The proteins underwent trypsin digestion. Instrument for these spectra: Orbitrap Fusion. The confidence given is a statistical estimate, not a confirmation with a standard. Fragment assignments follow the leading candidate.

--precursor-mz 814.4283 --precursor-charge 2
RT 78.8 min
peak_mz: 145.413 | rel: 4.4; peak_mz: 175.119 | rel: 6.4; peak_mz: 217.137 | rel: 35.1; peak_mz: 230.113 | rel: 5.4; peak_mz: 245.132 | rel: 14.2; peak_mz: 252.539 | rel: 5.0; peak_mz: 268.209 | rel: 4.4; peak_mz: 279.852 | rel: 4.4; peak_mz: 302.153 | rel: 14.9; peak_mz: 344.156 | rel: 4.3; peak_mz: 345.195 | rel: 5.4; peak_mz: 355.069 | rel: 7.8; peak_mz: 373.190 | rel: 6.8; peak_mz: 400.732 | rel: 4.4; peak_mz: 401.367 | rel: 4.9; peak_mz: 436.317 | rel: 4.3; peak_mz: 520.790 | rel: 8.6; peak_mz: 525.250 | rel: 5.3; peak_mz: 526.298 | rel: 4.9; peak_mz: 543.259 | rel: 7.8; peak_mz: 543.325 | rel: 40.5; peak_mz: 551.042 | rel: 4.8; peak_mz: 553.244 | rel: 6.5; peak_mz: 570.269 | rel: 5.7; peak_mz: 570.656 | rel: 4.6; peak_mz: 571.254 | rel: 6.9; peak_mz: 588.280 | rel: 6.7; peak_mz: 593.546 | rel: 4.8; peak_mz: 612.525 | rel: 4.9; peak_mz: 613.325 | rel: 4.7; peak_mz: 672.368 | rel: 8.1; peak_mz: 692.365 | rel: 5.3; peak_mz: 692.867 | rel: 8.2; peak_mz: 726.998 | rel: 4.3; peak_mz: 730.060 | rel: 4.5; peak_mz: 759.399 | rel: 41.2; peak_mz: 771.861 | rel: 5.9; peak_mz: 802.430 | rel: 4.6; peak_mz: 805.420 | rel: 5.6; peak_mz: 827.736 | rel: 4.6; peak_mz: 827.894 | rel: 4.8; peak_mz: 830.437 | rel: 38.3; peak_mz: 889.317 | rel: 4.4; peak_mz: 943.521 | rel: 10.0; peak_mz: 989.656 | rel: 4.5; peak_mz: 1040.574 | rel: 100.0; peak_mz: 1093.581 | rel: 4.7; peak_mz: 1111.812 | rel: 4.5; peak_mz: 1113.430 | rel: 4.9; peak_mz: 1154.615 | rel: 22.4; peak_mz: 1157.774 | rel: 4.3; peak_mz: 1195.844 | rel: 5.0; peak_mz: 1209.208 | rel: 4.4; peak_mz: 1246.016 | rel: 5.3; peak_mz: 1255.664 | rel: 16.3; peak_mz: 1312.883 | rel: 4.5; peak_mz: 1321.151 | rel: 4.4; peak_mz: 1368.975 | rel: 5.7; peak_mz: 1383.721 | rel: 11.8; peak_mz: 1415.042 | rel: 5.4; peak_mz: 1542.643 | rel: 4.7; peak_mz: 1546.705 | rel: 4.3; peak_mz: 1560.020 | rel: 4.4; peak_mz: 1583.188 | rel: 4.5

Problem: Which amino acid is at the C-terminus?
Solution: Arginine, i.e. R.

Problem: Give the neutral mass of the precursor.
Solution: Subtract 1.00728 from the m/z and multiply the result by 2: 1626.842 Da.

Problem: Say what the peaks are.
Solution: y1 +R (175.119) | y5 (543.325) | y6 +E (672.368) | y7 +S (759.399) | y8 +A (830.437) | y9 +L (943.521) | y10 +P (1040.574) | y10(2+) (520.790) | y11 +N (1154.615) | y12 +T (1255.664) | y14 +GA (1383.721) | y14(2+) (692.365) | b2 +MI (245.132) | b3 +G (302.153) | b4 +A (373.190) | b6 +TN (588.280) | y5-NH3 (526.298) | b6-H2O (570.269) | b6-NH3 (571.254) | a2 (217.137) | a4 (345.195) | parent-H2O(2+) (805.420) | internal-GAT (230.113) | internal-GATN (344.156) | y14(2+)+i (692.867)

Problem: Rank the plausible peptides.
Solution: MIGATNPLASEPGTIR (prob. 0.99)

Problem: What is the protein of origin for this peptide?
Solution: Nucleoside diphosphate kinase (CHLRE_07g325734v5, A0A2K3DJF1), residues 101 to 116 (shared; other genes: 1).